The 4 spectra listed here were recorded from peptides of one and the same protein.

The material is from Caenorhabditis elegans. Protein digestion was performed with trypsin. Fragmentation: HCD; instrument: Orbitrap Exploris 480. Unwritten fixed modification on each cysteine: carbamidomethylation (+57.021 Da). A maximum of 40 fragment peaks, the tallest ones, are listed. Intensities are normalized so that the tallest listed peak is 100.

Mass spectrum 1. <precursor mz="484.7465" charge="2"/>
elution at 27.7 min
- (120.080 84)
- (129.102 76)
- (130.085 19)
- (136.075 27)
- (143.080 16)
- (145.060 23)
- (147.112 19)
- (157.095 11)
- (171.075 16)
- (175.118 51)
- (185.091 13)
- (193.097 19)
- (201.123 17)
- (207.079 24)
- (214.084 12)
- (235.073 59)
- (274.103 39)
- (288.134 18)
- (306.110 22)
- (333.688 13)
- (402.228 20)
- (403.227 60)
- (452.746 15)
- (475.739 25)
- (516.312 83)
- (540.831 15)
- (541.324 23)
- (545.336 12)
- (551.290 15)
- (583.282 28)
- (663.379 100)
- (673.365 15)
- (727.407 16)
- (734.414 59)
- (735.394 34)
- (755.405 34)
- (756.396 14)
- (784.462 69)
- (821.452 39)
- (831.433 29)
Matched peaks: 175.118 -> y1 +R | 403.227 -> y3 +VE | 516.312 -> y4 +I | 663.379 -> y5 +F | 734.414 -> y6 +A | 821.452 -> y7 +S | 235.073 -> b2 +M[Oxidation]S | 306.110 -> b3 +A | 171.075 -> b2-CH4SO | 207.079 -> a2 | 452.746 -> prec-CH4SO++ | 475.739 -> prec-H2O++ | 120.080 -> imm(F)
Rank 1: M[Oxidation]SAFIVER 0.99

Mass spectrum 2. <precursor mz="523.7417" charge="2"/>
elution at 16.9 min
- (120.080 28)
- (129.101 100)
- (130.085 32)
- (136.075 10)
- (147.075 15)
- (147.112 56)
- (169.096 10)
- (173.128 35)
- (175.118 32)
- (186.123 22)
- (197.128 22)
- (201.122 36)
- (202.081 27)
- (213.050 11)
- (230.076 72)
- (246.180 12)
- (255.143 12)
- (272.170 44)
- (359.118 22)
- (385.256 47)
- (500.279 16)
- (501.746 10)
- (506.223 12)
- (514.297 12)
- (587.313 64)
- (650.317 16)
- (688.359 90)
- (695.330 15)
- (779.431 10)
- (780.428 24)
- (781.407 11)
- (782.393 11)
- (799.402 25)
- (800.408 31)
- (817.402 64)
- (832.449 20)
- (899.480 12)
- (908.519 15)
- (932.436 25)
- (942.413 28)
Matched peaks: 175.118 -> y1 +R | 272.170 -> y2 +P | 385.256 -> y3 +I | 500.279 -> y4 +D | 587.313 -> y5 +S | 688.359 -> y6 +T | 817.402 -> y7 +E | 932.436 -> y8 +D | 230.076 -> b2 +ND | 359.118 -> b3 +E | 255.143 -> y2-NH3 | 213.050 -> b2-NH3 | 202.081 -> a2
Rank 1: NDETSDIPR 0.99

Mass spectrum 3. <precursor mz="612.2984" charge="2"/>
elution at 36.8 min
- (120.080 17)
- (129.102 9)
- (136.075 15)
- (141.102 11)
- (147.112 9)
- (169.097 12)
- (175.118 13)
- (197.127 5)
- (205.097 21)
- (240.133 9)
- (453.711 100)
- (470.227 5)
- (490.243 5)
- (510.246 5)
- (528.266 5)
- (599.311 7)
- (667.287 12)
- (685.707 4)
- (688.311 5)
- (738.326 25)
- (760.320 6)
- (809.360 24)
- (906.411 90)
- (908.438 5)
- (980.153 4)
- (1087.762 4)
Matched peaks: 147.112 -> y1 +K | 667.287 -> y6 | 738.326 -> y7 +A | 809.360 -> y8 +A | 906.411 -> y9 +P | 453.711 -> y9++ | 510.246 -> y10++ +I | 205.097 -> b2 +FG | 129.102 -> y1-H2O | 141.102 -> int. PA-CO | 169.097 -> int. PA | 240.133 -> int. PAA | 120.080 -> imm(F)
Rank 1: FGIPAACTGAMK 0.99

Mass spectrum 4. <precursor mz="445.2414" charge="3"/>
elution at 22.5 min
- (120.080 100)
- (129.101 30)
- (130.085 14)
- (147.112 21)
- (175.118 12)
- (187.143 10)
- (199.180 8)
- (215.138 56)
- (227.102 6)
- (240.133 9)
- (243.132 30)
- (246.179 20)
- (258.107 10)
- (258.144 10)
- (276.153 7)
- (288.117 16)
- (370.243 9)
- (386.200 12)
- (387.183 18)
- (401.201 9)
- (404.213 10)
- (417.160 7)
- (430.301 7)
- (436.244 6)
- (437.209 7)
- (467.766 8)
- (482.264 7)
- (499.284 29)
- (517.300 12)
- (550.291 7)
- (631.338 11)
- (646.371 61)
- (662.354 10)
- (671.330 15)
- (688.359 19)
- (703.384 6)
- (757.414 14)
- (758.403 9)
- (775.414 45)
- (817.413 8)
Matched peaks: 147.112 -> y1 +K | 276.153 -> y2 +E | 404.213 -> y3 +Q | 517.300 -> y4 +I | 631.338 -> y5 +N | 688.359 -> y6 +G | 370.243 -> b3 +KLQ | 499.284 -> b4 +E | 703.384 -> b6 +FG | 817.413 -> b7 +N | 129.101 -> y1-H2O | 130.085 -> y1-NH3 | 258.144 -> y2-H2O | 386.200 -> y3-H2O | 387.183 -> y3-NH3 | 671.330 -> y6-NH3 | 482.264 -> b4-NH3 | 258.107 -> int. QE | 120.080 -> imm(F)
Rank 1: KLQEFGNIQEK 0.99

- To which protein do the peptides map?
  Very long-chain specific acyl-CoA dehydrogenase, mitochondrial (acdh-12, Q19057).

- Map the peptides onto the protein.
  NDETSDIPR (91-99), MSAFIVER (247-254), FGIPAACTGAMK (310-321), KLQEFGNIQEK (340-350).

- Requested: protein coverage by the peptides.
  A total of 40 of 613 residues (7%).